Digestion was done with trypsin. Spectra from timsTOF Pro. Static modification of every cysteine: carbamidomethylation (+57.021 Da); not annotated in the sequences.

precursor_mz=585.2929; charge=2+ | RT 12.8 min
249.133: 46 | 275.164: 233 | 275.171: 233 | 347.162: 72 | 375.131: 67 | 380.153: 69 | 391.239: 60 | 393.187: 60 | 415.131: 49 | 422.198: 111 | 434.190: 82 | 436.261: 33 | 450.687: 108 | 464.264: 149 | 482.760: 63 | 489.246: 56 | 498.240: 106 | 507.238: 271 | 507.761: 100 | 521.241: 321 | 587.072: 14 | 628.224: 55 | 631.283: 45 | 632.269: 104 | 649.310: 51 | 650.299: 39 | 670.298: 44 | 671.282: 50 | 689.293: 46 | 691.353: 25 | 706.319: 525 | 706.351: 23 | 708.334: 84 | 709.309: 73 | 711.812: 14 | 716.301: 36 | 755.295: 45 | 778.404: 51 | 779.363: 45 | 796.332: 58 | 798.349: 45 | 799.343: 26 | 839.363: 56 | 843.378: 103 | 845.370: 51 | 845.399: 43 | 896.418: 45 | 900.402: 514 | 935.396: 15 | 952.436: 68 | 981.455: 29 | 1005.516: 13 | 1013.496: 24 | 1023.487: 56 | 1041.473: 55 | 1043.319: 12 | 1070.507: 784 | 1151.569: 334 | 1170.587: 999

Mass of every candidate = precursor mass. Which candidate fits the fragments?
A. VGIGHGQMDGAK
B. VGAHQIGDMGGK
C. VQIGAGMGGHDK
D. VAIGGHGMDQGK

The answer is A. Matched b and y ions: 13 for A, 4 for B, 2 for C and 2 for D.

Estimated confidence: 99%
Fragment annotation:
275.171 y3
422.198 y8^2+
464.264 b5
498.240 y10-18^2+
507.238 y10^2+
521.241 y5
631.283 y6-18
632.269 y6-17
649.310 y6
689.293 y7-17
706.319 y7
843.378 y8
900.402 y9
935.396 b10-17
952.436 b10
1013.496 y10
1023.487 b11
1070.507 y11